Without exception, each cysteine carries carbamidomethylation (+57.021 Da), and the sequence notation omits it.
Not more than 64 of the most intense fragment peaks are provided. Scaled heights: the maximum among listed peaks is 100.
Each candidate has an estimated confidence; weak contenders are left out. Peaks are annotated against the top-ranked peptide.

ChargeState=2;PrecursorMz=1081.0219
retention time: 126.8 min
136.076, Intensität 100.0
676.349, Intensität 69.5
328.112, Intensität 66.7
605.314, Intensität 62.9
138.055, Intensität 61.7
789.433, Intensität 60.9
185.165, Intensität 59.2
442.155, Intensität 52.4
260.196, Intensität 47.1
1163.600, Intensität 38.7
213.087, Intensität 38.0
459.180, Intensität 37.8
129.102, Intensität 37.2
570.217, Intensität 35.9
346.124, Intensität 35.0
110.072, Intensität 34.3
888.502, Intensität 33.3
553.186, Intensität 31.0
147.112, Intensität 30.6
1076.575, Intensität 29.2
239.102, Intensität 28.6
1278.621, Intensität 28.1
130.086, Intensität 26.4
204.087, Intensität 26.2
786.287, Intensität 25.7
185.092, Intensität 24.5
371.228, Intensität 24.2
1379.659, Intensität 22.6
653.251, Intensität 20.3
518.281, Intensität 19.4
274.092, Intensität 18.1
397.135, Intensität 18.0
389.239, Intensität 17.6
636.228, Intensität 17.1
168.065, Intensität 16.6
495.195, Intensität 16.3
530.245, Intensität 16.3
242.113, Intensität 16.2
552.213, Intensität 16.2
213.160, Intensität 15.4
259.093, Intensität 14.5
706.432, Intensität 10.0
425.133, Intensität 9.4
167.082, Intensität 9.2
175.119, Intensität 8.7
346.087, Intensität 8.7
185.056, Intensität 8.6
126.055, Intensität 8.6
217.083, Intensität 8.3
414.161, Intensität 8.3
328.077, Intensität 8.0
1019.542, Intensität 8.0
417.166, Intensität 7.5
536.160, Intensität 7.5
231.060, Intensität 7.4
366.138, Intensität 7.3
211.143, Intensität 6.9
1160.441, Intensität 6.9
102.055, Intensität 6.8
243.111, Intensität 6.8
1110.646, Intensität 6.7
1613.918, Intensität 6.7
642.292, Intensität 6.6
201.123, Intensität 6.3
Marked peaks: y1 +K 147.11 | y2 +L 260.20 | y3 +E 389.24 | y4 +E 518.28 | y5 +S 605.31 | y6 +A 676.35 | y7 +L 789.43 | y8 +V 888.50 | y9 +M 1019.54 | y11 +SG 1163.60 | y12 +D 1278.62 | y13 +T 1379.66 | b2 +VI 213.16 | y1-H2O 129.10 | y1-NH3 130.09 | y3-H2O 371.23 | a2 185.17 | int PDD 328.11 | int SEE 346.12 | int PDDN 442.16 | int DNQT 459.18 | int PDDNQ 570.22 | immonium E 102.06
What it could be:
* VIPDDNQTDSGMVLASEELK | 0.99
Modifications: none | Elemental formula: C90H149N23O36S | Calculated mass: 2160.0256 Da | Precursor mass error: +1.7 ppm | Matched intensity: 53% | Protein: Vascular endothelial growth factor receptor 2 (KDR, P35968) | Protein positions: 1251-1270

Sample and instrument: Species of origin: Homo sapiens. Systematic proteome study of the inflammatory response of primary human endothelial cells and fibroblasts stimulated with interleukin 1-beta, with cells fractionated into secreted, cytoplasmic and nuclear proteins. This dataset holds the cytoplasmic fraction of stimulated umbilical vein endothelial cells only; unstimulated controls are in a separate dataset. The sample: strain: HUVEC (primary human umbilical vein endothelial cells); material: endothelial cells; treatment: interleukin 1-beta; extract: cytoplasmic fraction; method: Q Exactive, data-dependent acquisition, label-free. enzyme=trypsin. Acquired with HCD fragmentation.